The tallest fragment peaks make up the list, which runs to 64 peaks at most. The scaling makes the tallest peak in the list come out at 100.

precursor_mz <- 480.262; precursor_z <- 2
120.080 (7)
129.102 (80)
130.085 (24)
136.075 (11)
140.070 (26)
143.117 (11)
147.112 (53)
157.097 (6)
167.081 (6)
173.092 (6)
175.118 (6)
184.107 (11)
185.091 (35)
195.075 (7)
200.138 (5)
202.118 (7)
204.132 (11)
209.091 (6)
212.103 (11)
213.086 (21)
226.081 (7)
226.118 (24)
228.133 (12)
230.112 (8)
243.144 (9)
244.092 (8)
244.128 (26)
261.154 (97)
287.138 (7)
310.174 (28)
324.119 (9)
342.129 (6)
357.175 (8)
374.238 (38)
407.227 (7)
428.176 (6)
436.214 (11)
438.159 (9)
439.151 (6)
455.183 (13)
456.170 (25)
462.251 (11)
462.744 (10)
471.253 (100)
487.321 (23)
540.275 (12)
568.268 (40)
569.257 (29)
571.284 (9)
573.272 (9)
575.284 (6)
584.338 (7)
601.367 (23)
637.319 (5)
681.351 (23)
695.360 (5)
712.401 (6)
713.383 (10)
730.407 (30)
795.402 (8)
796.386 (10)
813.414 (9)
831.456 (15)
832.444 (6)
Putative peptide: QTENLINK [99%]
Modified residues: none
Chemical formula: C40H70N12O15
Bond coverage: 7 of 7
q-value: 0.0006
Source protein: D-3-phosphoglycerate dehydrogenase (phdh-1, O17626)
Position in protein: 212-219
Organism: Caenorhabditis elegans
Measured neutral mass: 958.509 Da
Order not fixed by the main ion series: none
Interpreted peaks:
- 129.102: y1-H2O
- 130.085: y1-NH3
- 147.112: y1
- 200.138: int. NL-CO
- 202.118: a2
- 212.103: b2-H2O
- 213.086: b2-NH3
- 226.081: int. EN-H2O
- 228.133: int. NL
- 230.112: b2
- 243.144: y2-H2O
- 244.092: int. EN
- 244.128: y2-NH3
- 261.154: y2
- 342.129: b3-NH3
- 357.175: int. ENL
- 374.238: y3
- 407.227: y7-H2O^2+
- 455.183: b4-H2O
- 456.170: b4-NH3
- 471.253: precursor-H2O^2+
- 487.321: y4
- 568.268: b5-H2O
- 569.257: b5-NH3
- 584.338: y5-NH3
- 601.367: y5
- 681.351: b6-H2O
- 712.401: y6-H2O
- 713.383: y6-NH3
- 730.407: y6
- 795.402: b7-H2O
- 796.386: b7-NH3
- 813.414: b7
- 831.456: y7

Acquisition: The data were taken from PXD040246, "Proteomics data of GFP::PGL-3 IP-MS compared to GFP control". Organism(s): Caenorhabditis elegans. Experimental condition: material: embryos; treatment: heat stress (26 °C); extract: GFP-Trap immunoprecipitation. Proteolysis: trypsin. The instrument in this experiment was Orbitrap Exploris 480; ions were fragmented by HCD.